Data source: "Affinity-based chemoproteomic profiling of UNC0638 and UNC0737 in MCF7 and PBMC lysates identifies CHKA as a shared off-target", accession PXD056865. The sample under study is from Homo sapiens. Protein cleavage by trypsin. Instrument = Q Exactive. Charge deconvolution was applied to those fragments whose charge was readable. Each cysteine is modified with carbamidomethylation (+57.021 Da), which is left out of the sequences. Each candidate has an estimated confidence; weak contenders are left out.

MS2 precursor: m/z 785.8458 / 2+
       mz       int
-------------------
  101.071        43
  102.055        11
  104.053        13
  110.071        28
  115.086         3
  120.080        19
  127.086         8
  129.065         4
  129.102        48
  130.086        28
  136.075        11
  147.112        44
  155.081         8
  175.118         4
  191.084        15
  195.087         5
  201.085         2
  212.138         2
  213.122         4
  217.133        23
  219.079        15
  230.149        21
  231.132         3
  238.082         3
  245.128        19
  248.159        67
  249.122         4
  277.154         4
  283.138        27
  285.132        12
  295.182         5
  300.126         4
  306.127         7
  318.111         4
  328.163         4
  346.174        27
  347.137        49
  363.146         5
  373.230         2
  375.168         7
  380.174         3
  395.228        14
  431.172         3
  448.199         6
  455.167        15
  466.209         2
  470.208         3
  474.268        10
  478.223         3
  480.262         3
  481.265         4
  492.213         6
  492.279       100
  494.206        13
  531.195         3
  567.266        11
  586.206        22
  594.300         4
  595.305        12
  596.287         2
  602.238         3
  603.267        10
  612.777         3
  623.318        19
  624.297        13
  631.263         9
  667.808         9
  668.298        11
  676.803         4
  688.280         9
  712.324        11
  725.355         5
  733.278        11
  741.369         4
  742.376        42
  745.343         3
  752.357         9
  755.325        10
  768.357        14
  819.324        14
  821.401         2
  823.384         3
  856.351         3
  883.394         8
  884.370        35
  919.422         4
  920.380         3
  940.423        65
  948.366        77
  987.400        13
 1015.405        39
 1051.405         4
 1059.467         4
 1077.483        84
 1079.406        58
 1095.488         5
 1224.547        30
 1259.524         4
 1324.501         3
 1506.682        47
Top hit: M(ox)AQFHGMEMPFTK
Match probability: 99%
Modified residues: oxidation on M1 | Precursor mass error: -0.5 ppm | Backbone bonds with an ion: 12 of 12 | Protein match: Choline/ethanolamine kinase (CHKB, Q9Y259) | Organism: Homo sapiens | Measured neutral mass: 1569.677 Da
Ions assigned:
147.112: y1
248.159: y2
395.228: y3
492.279: y4
623.318: y5
752.357: y6
883.394: y7
940.423: y8
1077.483: y9
1224.547: y10
612.777: y10++
676.803: y11++
712.324: y12++
219.079: b2
347.137: b3
494.206: b4
631.263: b5
688.280: b6
819.324: b7
948.366: b8
1079.406: b9
129.102: y1-H2O
130.086: y1-NH3
230.149: y2-H2O
231.132: y2-NH3
474.268: y4-H2O
1059.467: y9-H2O
667.808: y11-H2O++
668.298: y11-NH3++
155.081: b2-CH4SO
283.138: b3-CH4SO
567.266: b5-CH4SO
755.325: b7-CH4SO
884.370: b8-CH4SO
1015.405: b9-CH4SO
531.195: b9-H2O++
1259.524: b11-CH4SO
191.084: a2
466.209: a4
603.267: a5
1051.405: a9
195.087: int. HG
217.133: int. PF-CO
245.128: int. PF
249.122: int. FT
285.132: int. FH
318.111: int. GME
328.163: int. PFT-H2O
346.174: int. PFT
455.167: int. HGME
101.071: immonium Q
102.055: immonium E
104.053: immonium M
110.071: immonium H
120.080: immonium F